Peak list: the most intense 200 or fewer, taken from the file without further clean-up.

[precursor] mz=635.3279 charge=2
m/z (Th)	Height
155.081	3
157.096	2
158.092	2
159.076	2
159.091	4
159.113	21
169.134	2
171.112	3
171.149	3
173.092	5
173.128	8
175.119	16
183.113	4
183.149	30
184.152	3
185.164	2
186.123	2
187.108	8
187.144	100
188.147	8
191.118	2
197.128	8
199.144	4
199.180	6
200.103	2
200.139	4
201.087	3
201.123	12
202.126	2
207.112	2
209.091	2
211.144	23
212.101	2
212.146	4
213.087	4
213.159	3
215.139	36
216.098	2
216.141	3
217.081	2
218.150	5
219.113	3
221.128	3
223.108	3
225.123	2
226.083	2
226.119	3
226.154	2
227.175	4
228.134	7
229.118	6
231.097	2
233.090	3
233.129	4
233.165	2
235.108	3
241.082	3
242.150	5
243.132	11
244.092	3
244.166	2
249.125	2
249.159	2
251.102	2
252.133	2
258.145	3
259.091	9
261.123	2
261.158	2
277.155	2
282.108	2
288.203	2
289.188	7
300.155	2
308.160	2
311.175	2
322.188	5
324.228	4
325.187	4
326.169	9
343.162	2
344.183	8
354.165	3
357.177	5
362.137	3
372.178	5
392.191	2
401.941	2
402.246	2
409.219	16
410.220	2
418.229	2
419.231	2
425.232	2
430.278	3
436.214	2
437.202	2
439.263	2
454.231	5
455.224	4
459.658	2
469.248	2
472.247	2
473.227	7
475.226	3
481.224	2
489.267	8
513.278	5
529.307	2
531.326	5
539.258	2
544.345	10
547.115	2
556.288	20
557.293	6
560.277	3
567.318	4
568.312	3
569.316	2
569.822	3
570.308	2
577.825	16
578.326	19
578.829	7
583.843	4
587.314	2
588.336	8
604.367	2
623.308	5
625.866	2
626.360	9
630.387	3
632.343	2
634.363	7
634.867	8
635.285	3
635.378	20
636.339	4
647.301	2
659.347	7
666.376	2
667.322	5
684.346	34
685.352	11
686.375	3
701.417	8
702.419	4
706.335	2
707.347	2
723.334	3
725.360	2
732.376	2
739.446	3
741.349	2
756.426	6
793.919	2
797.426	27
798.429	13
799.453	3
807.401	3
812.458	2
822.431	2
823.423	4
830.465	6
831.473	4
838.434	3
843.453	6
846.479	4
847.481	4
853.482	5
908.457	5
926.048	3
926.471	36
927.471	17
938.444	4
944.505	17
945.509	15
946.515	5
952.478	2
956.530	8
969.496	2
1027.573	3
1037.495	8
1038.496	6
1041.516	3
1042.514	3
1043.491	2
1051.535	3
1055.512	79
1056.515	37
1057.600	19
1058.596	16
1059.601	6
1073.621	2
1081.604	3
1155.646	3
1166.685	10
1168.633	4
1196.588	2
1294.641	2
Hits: {"TLEEIQFSFR": "99%"}
Modified residues: none; Molecular formula: C58H88N14O18; Calculated monoisotopic mass: 1268.6401 Da; Neutral mass: 1268.641 Da
Explained peaks: 158.092 is y1-NH3; 175.119 is y1; 187.144 is a2; 188.147 is a2 M+1; 197.128 is b2-H2O; 207.112 is internal FS-CO; 215.139 is b2; 216.141 is b2 M+1; 225.123 is internal LE-H2O; 231.097 is internal EE-CO; 235.108 is internal FS; 241.082 is internal EE-H2O; 242.150 is internal IQ; 243.132 is internal LE; 259.091 is internal EE; 322.188 is y2; 326.169 is b3-H2O; 344.183 is b3; 354.165 is internal LEE-H2O; 372.178 is internal LEE; 392.191 is y3-NH3; 409.219 is y3; 410.220 is y3 M+1; 455.224 is y7-NH3++; 473.227 is b4; 539.258 is y4-NH3; 556.288 is y4; 557.293 is y4 M+1; 667.322 is y5-NH3; 684.346 is y5; 685.352 is y5 M+1; 797.426 is y6; 798.429 is y6 M+1; 908.457 is y7-H2O; 926.471 is y7; 927.471 is y7 M+1; 1037.495 is y8-H2O; 1038.496 is y8-H2O M+1; 1055.512 is y8; 1056.515 is y8 M+1

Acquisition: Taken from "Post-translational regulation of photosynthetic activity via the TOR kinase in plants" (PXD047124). Source species: Nicotiana benthamiana. Experimental condition: material: leaf; treatment: biotin labelling; time: 2 h; extract: streptavidin enrichment of biotinylated proteins. Protease: trypsin. Instrument: Q Exactive (fragmentation by HCD).